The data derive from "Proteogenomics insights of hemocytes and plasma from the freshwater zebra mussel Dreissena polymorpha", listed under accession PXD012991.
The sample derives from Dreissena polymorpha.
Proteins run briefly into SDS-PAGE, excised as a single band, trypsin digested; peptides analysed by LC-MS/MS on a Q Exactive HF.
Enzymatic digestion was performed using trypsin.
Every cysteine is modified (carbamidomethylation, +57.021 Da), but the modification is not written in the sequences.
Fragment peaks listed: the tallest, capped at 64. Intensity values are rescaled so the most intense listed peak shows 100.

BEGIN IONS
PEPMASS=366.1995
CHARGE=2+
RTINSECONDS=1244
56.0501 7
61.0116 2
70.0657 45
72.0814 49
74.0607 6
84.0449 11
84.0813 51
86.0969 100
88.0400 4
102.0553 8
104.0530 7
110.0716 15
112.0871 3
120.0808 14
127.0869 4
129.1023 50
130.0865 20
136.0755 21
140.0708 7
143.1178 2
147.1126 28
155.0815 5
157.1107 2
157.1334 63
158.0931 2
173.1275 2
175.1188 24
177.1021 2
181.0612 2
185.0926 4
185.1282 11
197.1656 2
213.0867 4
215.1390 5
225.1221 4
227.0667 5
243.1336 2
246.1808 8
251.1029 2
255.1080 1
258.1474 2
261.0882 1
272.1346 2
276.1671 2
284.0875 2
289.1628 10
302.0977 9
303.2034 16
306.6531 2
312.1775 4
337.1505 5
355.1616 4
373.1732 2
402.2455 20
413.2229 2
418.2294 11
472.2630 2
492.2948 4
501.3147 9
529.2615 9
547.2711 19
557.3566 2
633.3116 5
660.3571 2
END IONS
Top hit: ALEDGVK
Estimated confidence: near certain, 99%
Modifications: none
Chemical formula: C31H54N8O12
Mass error: -2.3 ppm
Bond coverage: 6 of 6
Species: Dreissena polymorpha
Neutral mass: 730.384 Da
Fragment matches:
72.0814 immonium V
84.0449 immonium E-H2O
84.0813 immonium K-NH3
86.0969 immonium L/I
88.0400 immonium D
102.0553 immonium E
129.1023 y1-H2O
130.0865 y1-NH3
147.1126 y1
157.1334 a2
185.1282 b2
215.1390 int LE-CO
225.1221 int LE-H2O
243.1336 int LE
246.1808 y2
284.0875 int EDG-H2O
302.0977 int EDG
303.2034 y3
418.2294 y4
529.2615 y5-H2O
547.2711 y5
660.3571 y6